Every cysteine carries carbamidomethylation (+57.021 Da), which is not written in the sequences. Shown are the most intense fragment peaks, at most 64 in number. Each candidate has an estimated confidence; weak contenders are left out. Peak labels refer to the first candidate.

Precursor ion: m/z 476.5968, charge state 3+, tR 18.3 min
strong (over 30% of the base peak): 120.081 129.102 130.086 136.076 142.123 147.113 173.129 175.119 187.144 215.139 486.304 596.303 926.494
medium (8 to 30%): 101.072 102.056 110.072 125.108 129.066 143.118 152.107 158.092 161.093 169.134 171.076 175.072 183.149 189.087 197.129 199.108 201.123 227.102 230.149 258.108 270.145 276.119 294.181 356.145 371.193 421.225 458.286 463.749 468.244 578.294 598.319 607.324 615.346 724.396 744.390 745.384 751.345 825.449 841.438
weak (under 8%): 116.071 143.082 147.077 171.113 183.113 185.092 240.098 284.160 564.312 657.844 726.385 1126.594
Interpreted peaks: y1 +K 147.113 | y2 +F 294.181 | y4 +SS 468.244 | y5++ +A 270.145 | y6 +G 596.303 | y7 +K 724.396 | y8 +T 825.449 | y9 +T 926.494 | y9++ 463.749 | y12++ +SSL 607.324 | y13++ +T 657.844 | b2 +LT 215.139 | y1-H2O 129.102 | y1-NH3 130.086 | y6-H2O 578.294 | y12-H2O++ 598.319 | b2-H2O 197.129 | b3-H2O 284.160 | b4-H2O 371.193 | a2 187.144 | internal-GA-CO 101.072 | internal-GA 129.066 | internal-SS-CO 147.077 | internal-TS-CO 161.093 | internal-TS-H2O 171.076 | internal-SL-CO 173.129 | internal-SS 175.072 | internal-SL-H2O 183.113 | internal-TS 189.087 | internal-SL 201.123 | internal-TK 230.149 | internal-TSS-H2O 258.108 | internal-TSS 276.119 | imm. F 120.081
Peptide: LTSSLTTKGASSFK - 0.99
Modified residues: none
Elemental formula: C62H106N16O22
Monoisotopic mass: 1426.7668 Da
Precursor mass error: +1.3 ppm
Matched intensity: 63%
From protein: Cytochrome b-c1 complex subunit 2, mitochondrial (UQCRC2, P22695)
Species: Homo sapiens
Neutral mass: 1426.769 Da
Order not fixed by the main ion series: S3-L5

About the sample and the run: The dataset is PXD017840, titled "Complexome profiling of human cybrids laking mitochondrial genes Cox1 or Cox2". The analysed material came from Homo sapiens. Experimental condition: run type: fraction series; strain: 143B osteosarcoma-derived cybrid; genotype: lacking mitochondrial MT-CO2 (Cox2); extract: blue-native gel slice, in-gel tryptic digest; fraction: 31. Cleaved with trypsin. Spectra were acquired by HCD fragmentation; the instrument was Q Exactive.